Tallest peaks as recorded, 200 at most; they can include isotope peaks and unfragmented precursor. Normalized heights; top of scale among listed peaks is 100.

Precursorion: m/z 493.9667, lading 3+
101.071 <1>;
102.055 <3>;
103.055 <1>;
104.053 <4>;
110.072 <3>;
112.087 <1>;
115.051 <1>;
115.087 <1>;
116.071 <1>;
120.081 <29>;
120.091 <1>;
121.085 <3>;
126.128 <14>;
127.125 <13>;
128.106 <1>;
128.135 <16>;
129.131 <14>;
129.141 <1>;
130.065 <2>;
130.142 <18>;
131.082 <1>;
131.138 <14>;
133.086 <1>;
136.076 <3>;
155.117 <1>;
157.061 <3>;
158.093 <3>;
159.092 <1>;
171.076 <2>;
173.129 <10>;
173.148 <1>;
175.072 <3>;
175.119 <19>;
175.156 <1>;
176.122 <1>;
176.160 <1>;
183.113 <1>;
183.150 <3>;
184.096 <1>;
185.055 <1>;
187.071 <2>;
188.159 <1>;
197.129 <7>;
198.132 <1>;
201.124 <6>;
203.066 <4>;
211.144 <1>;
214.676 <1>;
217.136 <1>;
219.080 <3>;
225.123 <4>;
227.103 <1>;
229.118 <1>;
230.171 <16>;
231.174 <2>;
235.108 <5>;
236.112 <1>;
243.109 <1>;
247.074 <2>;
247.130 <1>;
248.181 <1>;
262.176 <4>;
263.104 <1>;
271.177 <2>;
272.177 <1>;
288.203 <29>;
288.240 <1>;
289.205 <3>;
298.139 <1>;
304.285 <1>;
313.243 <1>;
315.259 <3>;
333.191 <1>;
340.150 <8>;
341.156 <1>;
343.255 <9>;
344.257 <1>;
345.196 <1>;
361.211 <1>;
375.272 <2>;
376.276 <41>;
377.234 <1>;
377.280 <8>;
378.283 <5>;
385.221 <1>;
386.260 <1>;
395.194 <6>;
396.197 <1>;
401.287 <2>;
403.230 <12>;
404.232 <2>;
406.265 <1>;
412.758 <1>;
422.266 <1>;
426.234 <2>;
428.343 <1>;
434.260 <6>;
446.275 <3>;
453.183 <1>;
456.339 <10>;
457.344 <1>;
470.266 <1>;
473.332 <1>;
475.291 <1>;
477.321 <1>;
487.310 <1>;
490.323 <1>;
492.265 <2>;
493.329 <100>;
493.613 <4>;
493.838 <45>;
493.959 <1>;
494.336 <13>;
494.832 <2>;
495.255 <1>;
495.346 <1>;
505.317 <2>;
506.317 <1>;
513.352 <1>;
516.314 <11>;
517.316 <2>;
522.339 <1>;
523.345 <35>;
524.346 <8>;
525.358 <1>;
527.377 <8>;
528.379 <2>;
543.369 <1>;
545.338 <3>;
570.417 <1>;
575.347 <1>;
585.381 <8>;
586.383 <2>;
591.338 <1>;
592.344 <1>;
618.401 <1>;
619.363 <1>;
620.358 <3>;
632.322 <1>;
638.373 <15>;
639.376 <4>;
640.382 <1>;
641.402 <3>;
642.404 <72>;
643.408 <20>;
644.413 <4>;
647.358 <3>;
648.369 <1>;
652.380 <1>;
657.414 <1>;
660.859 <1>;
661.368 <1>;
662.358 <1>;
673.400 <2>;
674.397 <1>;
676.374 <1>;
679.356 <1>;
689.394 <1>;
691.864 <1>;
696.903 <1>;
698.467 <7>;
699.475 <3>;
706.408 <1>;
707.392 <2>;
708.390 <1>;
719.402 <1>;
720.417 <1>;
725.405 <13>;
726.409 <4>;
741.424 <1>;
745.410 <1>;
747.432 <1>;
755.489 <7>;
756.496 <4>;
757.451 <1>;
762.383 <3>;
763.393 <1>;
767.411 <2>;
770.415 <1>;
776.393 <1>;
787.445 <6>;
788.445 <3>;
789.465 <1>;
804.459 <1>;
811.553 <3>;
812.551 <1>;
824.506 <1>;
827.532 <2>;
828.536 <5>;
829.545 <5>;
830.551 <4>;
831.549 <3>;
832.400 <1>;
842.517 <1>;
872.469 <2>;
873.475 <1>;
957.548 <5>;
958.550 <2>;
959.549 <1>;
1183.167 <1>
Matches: {"[+229.1629]-LIADISDFK[+229.1629]": "99%"}
Modified residues: a TMT 6/10/11-plex tag on the N-terminus and a TMT 6/10/11-plex tag on K9 | Calculated monoisotopic mass: 1478.8750 Da | Matched intensity: 49% | Organism: Rattus norvegicus | Peptide ends: one end was not made by the enzyme | Order not fixed by the main ion series: none
Marked peaks:
642.404 b4
376.276 y1
523.345 y2
120.081 Imm-F
643.408 b4+i
130.142 tag reporter
128.135 tag reporter
230.171 intact tag
638.373 y3
131.138 tag reporter
126.128 tag reporter
129.131 tag reporter
127.125 tag reporter
725.405 y4
173.129 internal IS-CO
456.339 b2
343.255 b1
524.346 y2+i
527.377 b3
377.280 y1+i
755.489 b5
201.124 internal IS
235.108 internal DF-CO
957.548 b7
639.376 y3+i
203.066 internal SD
726.409 y4+i
262.176 y2²⁺
644.413 b4+2i
756.496 b5+i
315.259 a1
175.072 internal SD-CO
620.358 y3-H2O
121.085 Imm-F+i
707.392 y4-H2O
528.379 b3+i
958.550 b7+i
187.071 internal AD
231.174 intact tag+i
824.506 b6-H2O
229.118 internal DI
344.257 b1+i
457.344 b2+i
183.113 internal IS-H2O
842.517 b6
428.343 a2
708.390 y4-H2O+i
263.104 internal DF
640.382 y3+2i
185.055 internal SD-H2O
129.141 tag reporter
236.112 internal DF-CO+i
959.549 b7+2i

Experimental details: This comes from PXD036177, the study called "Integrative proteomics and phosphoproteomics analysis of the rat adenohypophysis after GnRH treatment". The sample comes from Rattus norvegicus. Experimental condition: material: adenohypophysis; multiplexed conditions: negative control and GnRH (gonadorelin) treated. The sample was digested using trypsin. The spectra come from Q Exactive HF, and fragmentation was by HCD.